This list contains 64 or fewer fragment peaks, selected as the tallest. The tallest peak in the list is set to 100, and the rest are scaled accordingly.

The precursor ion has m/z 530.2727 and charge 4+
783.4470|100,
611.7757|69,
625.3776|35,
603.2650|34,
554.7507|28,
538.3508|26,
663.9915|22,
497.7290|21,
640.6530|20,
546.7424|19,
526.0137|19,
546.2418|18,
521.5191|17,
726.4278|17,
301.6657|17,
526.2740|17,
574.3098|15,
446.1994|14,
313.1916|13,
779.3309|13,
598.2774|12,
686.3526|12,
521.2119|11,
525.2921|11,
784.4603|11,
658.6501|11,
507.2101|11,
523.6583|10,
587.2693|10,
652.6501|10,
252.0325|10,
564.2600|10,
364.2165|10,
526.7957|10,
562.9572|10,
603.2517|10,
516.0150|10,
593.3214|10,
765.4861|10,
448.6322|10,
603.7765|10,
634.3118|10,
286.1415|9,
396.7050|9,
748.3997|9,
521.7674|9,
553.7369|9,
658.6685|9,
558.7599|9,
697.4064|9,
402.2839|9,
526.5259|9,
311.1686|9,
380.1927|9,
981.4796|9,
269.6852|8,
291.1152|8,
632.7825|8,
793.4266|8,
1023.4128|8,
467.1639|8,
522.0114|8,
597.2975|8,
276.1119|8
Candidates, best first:
1. KAGSRYEDSNNLGTSHLLR (0.99)
Modifications: none
Monoisotopic mass: 2117.0614 Da
Precursor mass error: +0.1 ppm
Bond coverage: 9 of 18
Organism: Mus musculus
Ions assigned: 313.1916 is y5(2+), 396.7050 is b7(2+), 497.7290 is b9(2+), 526.0137 is precursor-NH3(4+), 538.3508 is y4, 546.2418 is b10-NH3(2+), 546.7424 is b10-NH3(2+) iso1, 554.7507 is b10(2+), 603.2650 is b11-NH3(2+), 611.7757 is b11(2+), 625.3776 is y5, 663.9915 is y18(3+), 726.4278 is y6, 783.4470 is y7

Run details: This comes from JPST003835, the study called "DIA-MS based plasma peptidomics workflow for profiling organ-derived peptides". The sample was sourced from Mus musculus. Recorded for this sample: material: kidney; extract: endogenous peptide extract. Undigested sample; no protease applied. What were the spectra measured on? timsTOF HT.